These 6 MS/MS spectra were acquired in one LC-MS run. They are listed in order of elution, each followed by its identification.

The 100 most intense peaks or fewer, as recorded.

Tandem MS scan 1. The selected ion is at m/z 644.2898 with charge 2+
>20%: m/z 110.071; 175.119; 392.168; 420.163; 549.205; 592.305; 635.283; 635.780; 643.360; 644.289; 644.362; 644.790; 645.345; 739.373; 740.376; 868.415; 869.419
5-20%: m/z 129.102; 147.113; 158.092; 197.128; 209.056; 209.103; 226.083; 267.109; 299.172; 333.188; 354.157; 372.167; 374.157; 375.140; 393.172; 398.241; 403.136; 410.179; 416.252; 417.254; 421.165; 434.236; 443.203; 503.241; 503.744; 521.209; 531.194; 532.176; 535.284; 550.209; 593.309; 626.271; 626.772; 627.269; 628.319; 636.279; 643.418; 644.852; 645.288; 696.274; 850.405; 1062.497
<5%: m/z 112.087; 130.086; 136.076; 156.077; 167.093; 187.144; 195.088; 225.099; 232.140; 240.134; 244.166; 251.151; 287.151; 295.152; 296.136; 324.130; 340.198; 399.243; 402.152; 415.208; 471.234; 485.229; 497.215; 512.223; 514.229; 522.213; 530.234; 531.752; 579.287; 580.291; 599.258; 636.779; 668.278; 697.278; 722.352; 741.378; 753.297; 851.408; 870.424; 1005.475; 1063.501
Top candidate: (pyro)-QNGHEFGTTTGR
Reliability: confident, 99%
Alternative assignments: none close
Calculated mass: 1286.5640 Da; Cleavages seen: 10 of 11; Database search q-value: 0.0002; Observed mass: 1286.565 Da
Assignments: 739.373 y7 | 644.289 precursor^2 | 868.415 y8 | 110.071 imm. H | 592.305 y6 | 420.163 b4 | 644.790 precursor^2+i | 549.205 b5 | 392.168 a4 | 635.780 precursor-17^2 | 740.376 y7+i | 175.119 y1 | 635.283 precursor-18^2 | 869.419 y8+i | 503.241 y9^2 | 636.279 precursor-17^2+i | 593.309 y6+i | 521.209 a5 | 850.405 y8-18 | 645.288 precursor^2+2i | 550.209 b5+i | 503.744 y9^2+i | 696.274 b6 | 434.236 y4 | 209.056 b2-17 | 226.083 b2 | 535.284 y5 | 403.136 b4-17 | 532.176 b5-17 | 421.165 b4+i | 267.109 internal HE | 158.092 y1-17 | 1062.497 y10 | 393.172 a4+i | 333.188 y3 | 531.194 b5-18 | 1005.475 y9 | 851.408 y8-18+i | 232.140 y2 | 195.088 internal GH | 112.087 imm. R-17 | 167.093 internal GH-28 | 753.297 b7 | 402.152 b4-18 | 531.752 y10^2 | 324.130 internal GHE | 870.424 y8+2i | 522.213 a5+i | 741.378 y7+2i | 668.278 a6 | 697.278 b6+i | 1063.501 y10+i | 722.352 y7-17 | 636.779 precursor-17^2+2i

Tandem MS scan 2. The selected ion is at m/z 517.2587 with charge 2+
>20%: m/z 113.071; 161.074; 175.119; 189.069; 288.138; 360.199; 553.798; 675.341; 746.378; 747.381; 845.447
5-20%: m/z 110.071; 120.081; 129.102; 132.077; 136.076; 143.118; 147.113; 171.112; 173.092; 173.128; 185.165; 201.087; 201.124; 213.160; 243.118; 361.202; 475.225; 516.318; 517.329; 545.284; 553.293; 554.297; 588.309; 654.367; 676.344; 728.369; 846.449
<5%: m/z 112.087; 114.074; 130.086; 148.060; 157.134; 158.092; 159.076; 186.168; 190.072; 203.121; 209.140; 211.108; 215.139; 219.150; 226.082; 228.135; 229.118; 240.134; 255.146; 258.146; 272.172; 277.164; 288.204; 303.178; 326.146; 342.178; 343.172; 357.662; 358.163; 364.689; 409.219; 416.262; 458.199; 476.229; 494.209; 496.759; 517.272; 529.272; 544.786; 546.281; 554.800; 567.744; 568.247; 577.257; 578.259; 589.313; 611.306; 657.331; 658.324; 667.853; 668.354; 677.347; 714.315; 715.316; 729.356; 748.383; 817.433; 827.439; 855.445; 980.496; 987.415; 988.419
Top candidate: GMVASLDGQR
Reliability: confident, 99%
Alternative assignments: none close
Calculated mass: 1032.5022 Da; Cleavages seen: 8 of 9; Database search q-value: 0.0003; Observed mass: 1032.503 Da
Assignments: 746.378 y7 | 675.341 y6 | 189.069 b2 | 360.199 y3 | 161.074 a2 | 747.381 y7+i | 845.447 y8 | 288.138 b3 | 175.119 y1 | 475.225 y4 | 676.344 y6+i | 588.309 y5 | 846.449 y8+i | 173.128 internal SL-28 | 143.118 internal VA-28 | 201.124 internal SL | 171.112 internal VA | 728.369 y7-18 | 361.202 y3+i | 729.356 y7-17 | 303.178 y2 | 589.313 y5+i | 258.146 internal VAS | 657.331 y6-18 | 476.229 y4+i | 748.383 y7+2i | 343.172 y3-17 | 677.347 y6+2i | 190.072 b2+i | 229.118 internal LD | 458.199 y4-17 | 364.689 y7-18^2 | 158.092 y1-17 | 827.439 y8-18 | 112.087 imm. R-17 | 240.134 internal VAS-18 | 159.076 internal AS
Probably mixed in: NQAEEYYTHLQR [z=3] - 416.262 y3 | 654.367 y5 | 817.433 y6 | 980.496 y7

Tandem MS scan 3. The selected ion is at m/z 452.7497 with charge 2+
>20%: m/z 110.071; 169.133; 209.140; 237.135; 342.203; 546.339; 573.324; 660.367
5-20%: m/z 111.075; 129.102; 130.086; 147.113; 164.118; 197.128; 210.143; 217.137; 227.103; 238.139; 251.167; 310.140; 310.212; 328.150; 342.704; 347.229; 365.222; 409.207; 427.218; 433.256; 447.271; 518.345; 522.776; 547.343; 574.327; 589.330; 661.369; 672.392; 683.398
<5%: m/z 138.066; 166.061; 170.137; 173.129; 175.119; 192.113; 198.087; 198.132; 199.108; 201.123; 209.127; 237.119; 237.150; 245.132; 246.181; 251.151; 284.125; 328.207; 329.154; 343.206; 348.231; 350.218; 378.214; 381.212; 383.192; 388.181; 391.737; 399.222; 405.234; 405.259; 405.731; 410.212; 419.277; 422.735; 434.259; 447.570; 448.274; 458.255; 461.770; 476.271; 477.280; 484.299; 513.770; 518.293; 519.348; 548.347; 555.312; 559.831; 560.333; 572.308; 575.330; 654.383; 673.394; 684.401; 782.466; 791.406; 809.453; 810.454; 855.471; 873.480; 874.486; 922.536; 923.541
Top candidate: LMAALTER
Reliability: probable, 90%
Alternative assignments: none close
Calculated mass: 903.4848 Da; Cleavages seen: 5 of 7; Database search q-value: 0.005; Observed mass: 903.485 Da
Assignments: 660.367 y6 | 217.137 a2 | 661.369 y6+i | 589.330 y5 | 175.119 y1 | 791.406 y7 | 572.308 y5-17 | 245.132 b2 | 518.293 y4 | 388.181 y3-17

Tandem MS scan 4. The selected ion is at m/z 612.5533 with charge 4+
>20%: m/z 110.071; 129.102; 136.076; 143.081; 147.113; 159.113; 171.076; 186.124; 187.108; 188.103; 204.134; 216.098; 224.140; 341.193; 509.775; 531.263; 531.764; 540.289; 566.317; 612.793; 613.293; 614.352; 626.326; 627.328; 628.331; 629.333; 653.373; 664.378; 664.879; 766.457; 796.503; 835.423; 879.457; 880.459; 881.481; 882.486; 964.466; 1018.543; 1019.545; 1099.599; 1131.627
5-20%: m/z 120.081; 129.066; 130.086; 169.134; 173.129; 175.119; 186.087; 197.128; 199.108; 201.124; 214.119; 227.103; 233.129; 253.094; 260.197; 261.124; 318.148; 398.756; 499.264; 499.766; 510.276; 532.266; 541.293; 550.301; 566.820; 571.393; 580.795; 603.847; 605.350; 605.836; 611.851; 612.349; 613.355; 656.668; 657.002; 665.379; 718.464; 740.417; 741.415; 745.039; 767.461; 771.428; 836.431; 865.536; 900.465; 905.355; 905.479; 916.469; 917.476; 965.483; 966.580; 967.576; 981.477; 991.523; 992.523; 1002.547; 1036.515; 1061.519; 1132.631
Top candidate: NTTYHQM(ox)NNPVIHDLLAQHGK
Reliability: confident, 99%
Alternative assignments: none close
Calculated mass: 2446.1812 Da; Cleavages seen: 12 of 20; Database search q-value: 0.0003; Observed mass: 2446.184 Da
Assignments: 110.071 imm. H | 136.076 imm. Y | 664.378 y12^2 | 881.481 y8 | 1018.543 y9 | 129.102 y1-18 | 664.879 y12^2+i | 509.775 y9^2 | 188.103 a2 | 147.113 y1 | 540.289 y5 | 341.193 y3 | 186.124 y2-18 | 653.373 y6 | 216.098 b2 | 566.317 y10^2 | 1019.545 y9+i | 204.134 y2 | 187.108 y2-17 | 1131.627 y10 | 766.457 y7 | 882.486 y8+i | 510.276 y9^2+i | 130.086 y1-17 | 665.379 y12^2+2i | 1132.631 y10+i | 656.668 y17^3 | 566.820 y10^2+i | 657.002 y17^3+i | 541.293 y5+i | 767.461 y7+i

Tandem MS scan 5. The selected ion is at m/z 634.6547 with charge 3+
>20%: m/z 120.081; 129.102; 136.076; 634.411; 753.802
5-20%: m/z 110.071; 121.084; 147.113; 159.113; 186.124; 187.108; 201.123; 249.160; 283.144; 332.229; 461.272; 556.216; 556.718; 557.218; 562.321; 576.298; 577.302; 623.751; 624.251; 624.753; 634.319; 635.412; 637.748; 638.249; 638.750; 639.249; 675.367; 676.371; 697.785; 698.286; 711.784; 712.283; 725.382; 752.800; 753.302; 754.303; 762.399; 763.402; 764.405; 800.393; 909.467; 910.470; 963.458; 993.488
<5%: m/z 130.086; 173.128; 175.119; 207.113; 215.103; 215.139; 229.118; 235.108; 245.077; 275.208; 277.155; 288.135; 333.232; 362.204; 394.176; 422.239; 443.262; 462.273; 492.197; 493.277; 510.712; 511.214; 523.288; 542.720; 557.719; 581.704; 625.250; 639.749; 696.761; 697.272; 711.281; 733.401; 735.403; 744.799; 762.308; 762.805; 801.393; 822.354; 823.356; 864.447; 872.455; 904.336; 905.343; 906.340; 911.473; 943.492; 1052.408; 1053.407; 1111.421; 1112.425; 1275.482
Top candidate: QKTEELTEAFYSISQK
Reliability: probable, 90%
Alternative assignments: none close
Calculated mass: 1900.9418 Da; Cleavages seen: 6 of 15; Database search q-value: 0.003; Observed mass: 1900.942 Da
Assignments: 120.081 b2-18^2 | 136.076 imm. Y | 129.102 y1-18 | 147.113 y1 | 725.382 y6 | 562.321 y5 | 362.204 y3 | 130.086 y1-17 | 872.455 y7 | 943.492 y8
Probably mixed in: IDDHFGHC(cam)EYFTVFSVDEGKK [z=4] - 229.118 b2 | 275.208 y2 | 332.229 y3 | 461.272 y4 | 576.298 y5 | 675.367 y6 | 762.399 y7 | 822.354 b7 | 909.467 y8 | 1111.421 b9

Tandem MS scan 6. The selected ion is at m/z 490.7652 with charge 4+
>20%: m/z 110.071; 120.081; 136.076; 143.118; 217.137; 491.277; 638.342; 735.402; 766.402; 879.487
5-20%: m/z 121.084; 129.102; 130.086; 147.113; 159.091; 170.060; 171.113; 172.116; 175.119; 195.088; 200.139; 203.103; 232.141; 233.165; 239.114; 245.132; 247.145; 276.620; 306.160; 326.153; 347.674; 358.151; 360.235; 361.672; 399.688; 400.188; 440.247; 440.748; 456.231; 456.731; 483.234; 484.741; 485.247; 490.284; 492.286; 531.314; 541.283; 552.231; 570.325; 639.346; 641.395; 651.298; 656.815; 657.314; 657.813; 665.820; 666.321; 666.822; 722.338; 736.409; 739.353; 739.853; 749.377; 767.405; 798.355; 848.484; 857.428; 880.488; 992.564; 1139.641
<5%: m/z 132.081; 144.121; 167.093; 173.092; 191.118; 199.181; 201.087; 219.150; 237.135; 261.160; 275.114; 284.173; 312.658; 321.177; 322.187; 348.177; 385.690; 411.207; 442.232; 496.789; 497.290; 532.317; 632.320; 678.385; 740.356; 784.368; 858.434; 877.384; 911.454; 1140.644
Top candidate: AVGHGYHVFILQFMKGR
Reliability: confident, 99%
Alternative assignments: none close
Calculated mass: 1959.0301 Da; Cleavages seen: 10 of 16; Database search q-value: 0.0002; Observed mass: 1959.032 Da
Assignments: 120.081 imm. F | 143.118 a2 | 110.071 imm. H | 638.342 y5 | 766.402 y6 | 879.487 y7 | 136.076 imm. Y | 233.165 internal FI-28 | 360.235 y3 | 195.088 internal GH | 880.488 y7+i | 171.113 b2 | 121.084 imm. F+i | 175.119 y1 | 639.346 y5+i | 767.405 y6+i | 484.741 b9^2 | 440.247 y7^2 | 485.247 b9^2+i | 232.141 y2 | 749.377 y6-17 | 992.564 y8 | 570.325 y9^2 | 200.139 a3 | 1139.641 y9 | 541.283 b10^2 | 440.748 y7^2+i | 247.145 internal VF | 361.672 b7^2 | 358.151 internal HGY | 722.338 b7 | 411.207 b8^2 | 237.135 internal HV | 496.789 y8^2 | 219.150 internal VF-28 | 497.290 internal HVFI | 261.160 internal FI | 167.093 internal GH-28 | 1140.644 y9+i | 144.121 a2+i

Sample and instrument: Proteolysis was carried out with trypsin. Mass spectrometer: Orbitrap Exploris 480. Fragmentation method: HCD.